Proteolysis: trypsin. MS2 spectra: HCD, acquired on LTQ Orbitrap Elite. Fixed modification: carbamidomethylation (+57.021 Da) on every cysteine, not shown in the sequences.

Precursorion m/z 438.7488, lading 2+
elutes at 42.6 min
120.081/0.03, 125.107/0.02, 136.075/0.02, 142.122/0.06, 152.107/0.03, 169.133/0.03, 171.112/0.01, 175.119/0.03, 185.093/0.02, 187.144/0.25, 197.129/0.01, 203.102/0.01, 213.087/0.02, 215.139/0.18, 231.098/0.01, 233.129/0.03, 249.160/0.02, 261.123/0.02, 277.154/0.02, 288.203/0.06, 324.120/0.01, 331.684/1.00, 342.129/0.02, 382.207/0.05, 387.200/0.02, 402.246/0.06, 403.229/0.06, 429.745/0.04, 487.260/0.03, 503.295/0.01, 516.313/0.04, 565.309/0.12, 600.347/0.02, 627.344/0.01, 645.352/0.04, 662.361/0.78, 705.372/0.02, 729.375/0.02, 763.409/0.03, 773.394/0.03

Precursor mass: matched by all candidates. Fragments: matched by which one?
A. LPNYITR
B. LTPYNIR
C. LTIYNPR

Answer: B, LTPYNIR. Matched b and y fragment ions: 3 for A, 9 for B and 6 for C.

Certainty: 0.99
Peaks accounted for: 136.08 (immonium Y), 175.12 (y1), 187.14 (a2), 197.13 (b2-H2O), 215.14 (b2), 233.13 (internal PY-CO), 261.12 (internal PY), 288.20 (y2), 331.68 (y5^2), 382.21 (y6^2), 402.25 (y3), 429.75 (p-H2O^2), 565.31 (y4), 662.36 (y5), 763.41 (y6)